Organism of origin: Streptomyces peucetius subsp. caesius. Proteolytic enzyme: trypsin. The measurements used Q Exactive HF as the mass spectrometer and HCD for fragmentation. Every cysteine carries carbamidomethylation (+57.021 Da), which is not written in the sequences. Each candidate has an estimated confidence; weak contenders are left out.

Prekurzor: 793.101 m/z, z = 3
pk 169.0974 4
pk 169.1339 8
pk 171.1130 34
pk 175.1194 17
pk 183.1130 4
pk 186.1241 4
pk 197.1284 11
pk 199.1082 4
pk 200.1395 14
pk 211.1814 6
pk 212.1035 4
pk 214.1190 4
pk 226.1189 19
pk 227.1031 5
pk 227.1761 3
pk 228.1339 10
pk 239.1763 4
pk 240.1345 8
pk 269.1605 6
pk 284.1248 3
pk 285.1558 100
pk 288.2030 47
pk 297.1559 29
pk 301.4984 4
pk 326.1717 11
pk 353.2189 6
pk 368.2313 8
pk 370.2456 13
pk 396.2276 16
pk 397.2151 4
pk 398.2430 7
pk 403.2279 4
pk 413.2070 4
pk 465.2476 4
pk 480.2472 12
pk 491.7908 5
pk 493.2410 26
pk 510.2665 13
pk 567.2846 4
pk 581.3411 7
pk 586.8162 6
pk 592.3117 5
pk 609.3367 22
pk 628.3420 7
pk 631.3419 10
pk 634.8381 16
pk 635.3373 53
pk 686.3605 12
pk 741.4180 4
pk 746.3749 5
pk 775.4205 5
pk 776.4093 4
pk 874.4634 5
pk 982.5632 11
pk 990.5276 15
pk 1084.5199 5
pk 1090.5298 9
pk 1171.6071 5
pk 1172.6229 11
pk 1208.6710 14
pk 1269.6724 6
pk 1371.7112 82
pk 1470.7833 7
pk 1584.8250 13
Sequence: GINLPGAAVNVPALSEKDVEDLR [high, 99%]
Modified residues: none | Monoisotopic mass: 2376.2649 Da | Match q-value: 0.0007 | Protein: Pyruvate kinase (pyk, A0ABY6IF33) | Measured neutral mass: 2376.281 Da
What each peak is: 175.12: y1, 288.20: y2, 403.23: y3, 631.34: y5, 746.37: y6, 874.46: y7, 1090.53: y9, 1371.71: y12, 686.36: y12²⁺, 1470.78: y13, 1584.83: y14, 990.53: y19²⁺, 171.11: b2, 285.16: b3, 398.24: b4, 370.25: a4, 169.10: int PA, 169.13: int VP-CO, 186.12: int VN-CO, 197.13: int VP, 200.14: int IN-CO, 214.12: int VN, 226.12: int PGA, 228.13: int IN, 297.16: int PGAA, 396.23: int PGAAV, 510.27: int PGAAVN